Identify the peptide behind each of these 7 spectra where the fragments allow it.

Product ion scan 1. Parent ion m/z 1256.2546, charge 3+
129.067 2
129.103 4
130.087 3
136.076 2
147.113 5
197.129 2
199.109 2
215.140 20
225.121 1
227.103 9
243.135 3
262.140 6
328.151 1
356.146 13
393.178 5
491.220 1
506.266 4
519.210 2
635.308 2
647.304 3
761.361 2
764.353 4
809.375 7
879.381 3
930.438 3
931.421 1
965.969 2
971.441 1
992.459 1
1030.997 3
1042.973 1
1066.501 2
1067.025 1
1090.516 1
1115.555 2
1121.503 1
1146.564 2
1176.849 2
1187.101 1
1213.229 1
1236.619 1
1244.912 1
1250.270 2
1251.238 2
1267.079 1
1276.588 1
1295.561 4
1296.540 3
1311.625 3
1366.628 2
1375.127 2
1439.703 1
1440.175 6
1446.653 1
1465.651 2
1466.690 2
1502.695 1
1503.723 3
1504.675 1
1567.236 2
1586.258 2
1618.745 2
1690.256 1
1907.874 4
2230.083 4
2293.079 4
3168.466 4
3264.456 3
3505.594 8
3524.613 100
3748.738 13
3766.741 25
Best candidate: EIPEEYKEQAEELRN[+0.9840]SLIEAVC[+71.0371]ELDEELMDK [leaning, 80%]
Interpreted peaks:
129.103  y(1)-H2O
130.087  y(1)-NH3
136.076  immonium Y
147.113  y(1)
199.109  internal PE-CO
215.140  a(2)
225.121  b(2)-H2O
227.103  internal PE
243.135  b(2)
262.140  y(2)
356.146  internal PEE
393.178  y(3)
506.266  y(4)
519.210  internal PEEY
635.308  y(5)
647.304  internal PEEYK
764.353  y(6)
879.381  y(7)
930.438  b(15)++
992.459  y(8)
1121.503  y(9)
1146.564  y(19)++
1236.619  b(21)++
1250.270  parent-H2O+++
1267.079  y(21)-NH3++
1295.561  y(10)
1366.628  y(23)-NH3++
1375.127  y(23)++
1465.651  y(12)
1503.723  y(25)++
1907.874  y(16)
3505.594  b(29)
3524.613  y(29)
3766.741  parent

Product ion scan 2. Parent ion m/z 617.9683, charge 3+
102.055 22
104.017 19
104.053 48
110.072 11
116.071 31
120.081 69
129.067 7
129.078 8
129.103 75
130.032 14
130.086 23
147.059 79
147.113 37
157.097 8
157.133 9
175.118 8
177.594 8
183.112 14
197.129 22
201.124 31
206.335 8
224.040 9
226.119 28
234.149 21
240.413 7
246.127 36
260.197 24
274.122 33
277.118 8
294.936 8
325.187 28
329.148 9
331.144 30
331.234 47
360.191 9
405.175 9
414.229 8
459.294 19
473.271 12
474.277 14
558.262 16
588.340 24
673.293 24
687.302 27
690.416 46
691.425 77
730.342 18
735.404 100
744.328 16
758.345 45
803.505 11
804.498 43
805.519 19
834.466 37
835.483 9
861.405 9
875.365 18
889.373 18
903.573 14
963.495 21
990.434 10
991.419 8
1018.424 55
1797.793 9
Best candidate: no confident match

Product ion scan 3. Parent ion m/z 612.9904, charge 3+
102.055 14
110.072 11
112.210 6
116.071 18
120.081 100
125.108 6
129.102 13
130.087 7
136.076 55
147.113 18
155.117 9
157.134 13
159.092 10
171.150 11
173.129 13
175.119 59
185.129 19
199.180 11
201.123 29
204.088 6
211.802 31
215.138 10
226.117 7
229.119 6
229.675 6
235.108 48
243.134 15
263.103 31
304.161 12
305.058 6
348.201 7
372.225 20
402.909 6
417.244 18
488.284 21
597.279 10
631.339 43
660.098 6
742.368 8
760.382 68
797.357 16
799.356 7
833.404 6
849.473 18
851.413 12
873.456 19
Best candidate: LSYATSLDLLEE(+14.02)AIER [fairly confident, 90%]
Error: -1.2 ppm
Matched intensity: 53%
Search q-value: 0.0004
Interpreted peaks:
102.055  immonium E
136.076  immonium Y
157.134  internal AI-CO
173.129  a(2)
175.119  y(1)
185.129  internal AI
201.123  b(2)
215.138  internal LE-CO
229.119  internal LD
235.108  internal YA
243.134  internal LE
304.161  y(2)
417.244  y(3)
488.284  y(4)
631.339  y(5)
742.368  y(6)-H2O
760.382  y(6)
833.404  b(8)-H2O
851.413  b(8)

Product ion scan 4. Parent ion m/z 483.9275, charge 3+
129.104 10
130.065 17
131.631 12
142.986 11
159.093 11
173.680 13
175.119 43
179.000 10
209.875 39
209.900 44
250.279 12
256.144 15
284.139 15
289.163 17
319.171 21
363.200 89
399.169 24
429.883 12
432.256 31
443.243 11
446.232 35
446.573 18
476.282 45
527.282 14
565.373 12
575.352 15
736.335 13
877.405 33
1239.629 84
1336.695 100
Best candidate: IPWDVLEVISTR and a sodium ion in place of a proton (+21.982 Da), position not fixed by the fragments [fairly confident, 90%]
Interpreted peaks:
159.093  immonium W
175.119  y(1)
256.144  internal PW-CO
284.139  internal PW
363.200  y(3)
446.232  y(11)+++
476.282  y(4)
527.282  y(9)++
575.352  y(5)
1239.629  y(10)
1336.695  y(11)

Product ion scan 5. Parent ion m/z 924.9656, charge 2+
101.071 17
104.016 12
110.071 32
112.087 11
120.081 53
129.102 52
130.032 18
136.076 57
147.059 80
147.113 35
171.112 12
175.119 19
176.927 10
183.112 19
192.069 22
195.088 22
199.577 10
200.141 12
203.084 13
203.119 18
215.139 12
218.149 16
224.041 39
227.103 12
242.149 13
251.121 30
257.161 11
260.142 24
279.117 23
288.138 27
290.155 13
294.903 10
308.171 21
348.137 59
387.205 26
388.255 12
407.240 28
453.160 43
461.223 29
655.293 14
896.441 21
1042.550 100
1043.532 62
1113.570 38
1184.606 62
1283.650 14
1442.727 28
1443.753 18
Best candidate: FMC[+71.0371]LVAAPEGVE[+14.0157]ELQK [doubtful, 15%]; alternatively FMC[+71.0371]LVAAPEGVEE[+14.0157]LQK [doubtful, 15%]; alternatively FMC[+71.0371]LVAAPE[+14.0157]GVEELQK [doubtful, 10%]
Localization is not certain.
Interpreted peaks for the leading candidate:
101.071  immonium Q
120.081  immonium F
129.102  y(1)-H2O
147.113  y(1)
242.149  internal VAA
251.121  a(2)
257.161  y(2)-H2O
279.117  b(2)
387.205  internal C[+71.0371]LV
388.255  y(3)
453.160  b(3)
655.293  internal PEGVE[+14.0157]E
1042.550  y(9)
1113.570  y(10)
1184.606  y(11)

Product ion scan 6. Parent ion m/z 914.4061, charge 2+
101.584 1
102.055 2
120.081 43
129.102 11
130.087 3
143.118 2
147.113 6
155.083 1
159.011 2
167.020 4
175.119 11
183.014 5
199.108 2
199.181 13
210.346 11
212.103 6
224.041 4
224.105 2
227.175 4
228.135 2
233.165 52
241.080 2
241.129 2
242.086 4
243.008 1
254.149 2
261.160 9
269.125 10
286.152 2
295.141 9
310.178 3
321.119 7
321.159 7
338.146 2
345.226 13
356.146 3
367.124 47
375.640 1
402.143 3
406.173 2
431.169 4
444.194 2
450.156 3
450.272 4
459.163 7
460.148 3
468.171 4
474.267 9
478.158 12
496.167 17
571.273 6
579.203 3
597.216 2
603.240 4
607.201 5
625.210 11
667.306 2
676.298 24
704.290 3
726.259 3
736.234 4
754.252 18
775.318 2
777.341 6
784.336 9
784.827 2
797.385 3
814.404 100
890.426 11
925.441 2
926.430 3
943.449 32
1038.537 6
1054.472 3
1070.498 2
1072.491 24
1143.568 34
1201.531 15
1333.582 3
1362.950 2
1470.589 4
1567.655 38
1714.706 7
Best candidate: IFPN(-17.03)GDEEEPNEEGLR [leaning, 70%]
Interpreted peaks:
102.055  immonium E
120.081  immonium F
175.119  y(1)
212.103  internal PN
233.165  a(2)
261.160  b(2)
345.226  y(3)
356.146  internal EEP
367.124  internal PN(-17.03)GD
474.267  y(4)
496.167  internal PN(-17.03)GDE
625.210  internal PN(-17.03)GDEE
775.318  y(14)-H2O++
784.336  y(14)++
797.385  y(7)-NH3
814.404  y(7)
925.441  y(8)-H2O
926.430  y(8)-NH3
943.449  y(8)
1054.472  y(9)-H2O
1072.491  y(9)
1201.531  y(10)
1470.589  y(13)
1567.655  y(14)
1714.706  y(15)

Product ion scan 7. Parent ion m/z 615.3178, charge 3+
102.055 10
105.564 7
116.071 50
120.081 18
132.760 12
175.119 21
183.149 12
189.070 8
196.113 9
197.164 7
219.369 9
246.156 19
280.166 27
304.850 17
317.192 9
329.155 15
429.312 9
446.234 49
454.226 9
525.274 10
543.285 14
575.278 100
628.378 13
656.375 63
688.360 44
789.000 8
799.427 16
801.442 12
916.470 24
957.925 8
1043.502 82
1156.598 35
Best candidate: RGDITIE(+14.02)EDLIEEAAR [fairly confident, 85%]
Error: -0.4 ppm
Matched intensity: 72%
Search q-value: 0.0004
Interpreted peaks:
102.055  immonium E
175.119  y(1)
246.156  y(2)
317.192  y(3)
329.155  b(3)
446.234  y(4)
525.274  b(5)-H2O
543.285  b(5)
575.278  y(5)
628.378  a(6)
656.375  b(6)
688.360  y(6)
799.427  b(7)
801.442  y(7)
916.470  y(8)
1043.502  b(9)
1156.598  b(10)

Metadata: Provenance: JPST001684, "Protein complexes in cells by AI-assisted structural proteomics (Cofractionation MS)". The sample is from Bacillus subtilis subsp. subtilis str. 168. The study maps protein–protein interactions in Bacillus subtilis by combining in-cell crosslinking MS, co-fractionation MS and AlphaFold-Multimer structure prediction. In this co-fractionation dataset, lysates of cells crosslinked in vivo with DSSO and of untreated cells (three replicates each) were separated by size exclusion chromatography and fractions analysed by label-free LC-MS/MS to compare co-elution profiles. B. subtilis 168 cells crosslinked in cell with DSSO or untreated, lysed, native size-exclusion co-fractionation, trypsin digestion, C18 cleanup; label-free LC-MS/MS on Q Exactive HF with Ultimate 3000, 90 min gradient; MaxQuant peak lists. The digesting enzyme was trypsin.